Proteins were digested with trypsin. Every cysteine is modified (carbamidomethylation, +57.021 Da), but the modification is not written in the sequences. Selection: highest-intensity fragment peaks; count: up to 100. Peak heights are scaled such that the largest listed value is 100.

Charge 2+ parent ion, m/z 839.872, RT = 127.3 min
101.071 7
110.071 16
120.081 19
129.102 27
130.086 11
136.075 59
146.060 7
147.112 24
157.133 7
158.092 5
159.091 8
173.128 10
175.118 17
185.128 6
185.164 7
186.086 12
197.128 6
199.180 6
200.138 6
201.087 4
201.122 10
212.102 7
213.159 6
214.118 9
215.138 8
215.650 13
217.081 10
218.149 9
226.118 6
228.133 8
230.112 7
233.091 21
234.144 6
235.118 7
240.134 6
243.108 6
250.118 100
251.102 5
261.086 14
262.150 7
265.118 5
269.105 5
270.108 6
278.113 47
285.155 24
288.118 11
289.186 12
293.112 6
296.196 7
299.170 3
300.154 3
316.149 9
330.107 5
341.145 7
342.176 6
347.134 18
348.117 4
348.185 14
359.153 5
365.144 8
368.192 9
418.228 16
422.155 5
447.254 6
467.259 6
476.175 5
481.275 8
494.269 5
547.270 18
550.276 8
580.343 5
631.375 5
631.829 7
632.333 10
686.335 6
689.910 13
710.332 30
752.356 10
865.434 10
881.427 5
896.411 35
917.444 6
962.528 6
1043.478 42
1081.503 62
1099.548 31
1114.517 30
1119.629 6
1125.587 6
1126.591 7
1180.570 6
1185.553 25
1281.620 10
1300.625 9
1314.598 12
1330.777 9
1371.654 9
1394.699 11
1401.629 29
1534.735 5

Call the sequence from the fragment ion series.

The precursor sits at m/z 839.872 with charge 2+, so the neutral mass is 1677.729 Da.

y-ion ladder, read starting at the C-terminus, from H2O plus a proton (19.018):
y1 147.112: +128.094 = K
y2 218.149: +71.037 = A
y3 289.186: +71.037 = A
y4 418.228: +129.042 = E
y5 547.270: +129.042 = E
y6 710.332: +163.062 = Y
y7 896.411: +186.079 = W
y8 1043.478: +147.067 = F
y9 1114.517: +71.039 = A
y10 1185.553: +71.036 = A
y11 1314.598: +129.045 = E
y12 1401.629: +87.031 = S
From the last y ion up to MH+: 277.11 = possibly N + Y

Here is the b series, read from the N-terminus and starting from a proton (1.007):
b2 278.113: +277.106 = possibly N + Y
b3 365.144: +87.031 = S

Combined: (277.106 Da)SEAAFWYEEAAK. These steps give only the mass of each gap.

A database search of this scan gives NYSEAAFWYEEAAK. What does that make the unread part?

NY weighs 277.106, for the gap of 277.106.
Its calculated mass is 1677.731 Da, and the precursor gives 1677.729.

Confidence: almost certain, 99%
Assigned peaks: 120.081 immonium F; 129.102 y1-H2O; 130.086 y1-NH3; 136.075 immonium Y; 147.112 y1; 159.091 immonium W; 200.138 y2-H2O; 201.087 internal EA; 201.122 y2-NH3; 217.081 internal SE; 218.149 y2; 233.091 internal YS-H2O; 250.118 a2; 251.102 internal YS; 261.086 b2-NH3; 265.118 internal YE-CO; 270.108 internal SEA-H2O; 278.113 b2; 288.118 internal SEA; 289.186 y3; 293.112 internal YE; 347.134 b3-H2O; 348.117 b3-NH3; 359.153 internal SEAA; 365.144 b3; 418.228 y4; 422.155 internal YEE; 476.175 b4-H2O; 547.270 y5; 710.332 y6; 896.411 y7; 1043.478 y8; 1114.517 y9; 1185.553 y10; 1314.598 y11; 1401.629 y12
Probably mixed in: ALDNPARPLVALVGGSK, 2+, precursor 839.49. Ions: 185.128 b2; 234.144 y2; 300.154 b3; 348.185 y4; 447.254 y5; 631.375 y7; 1330.777 b13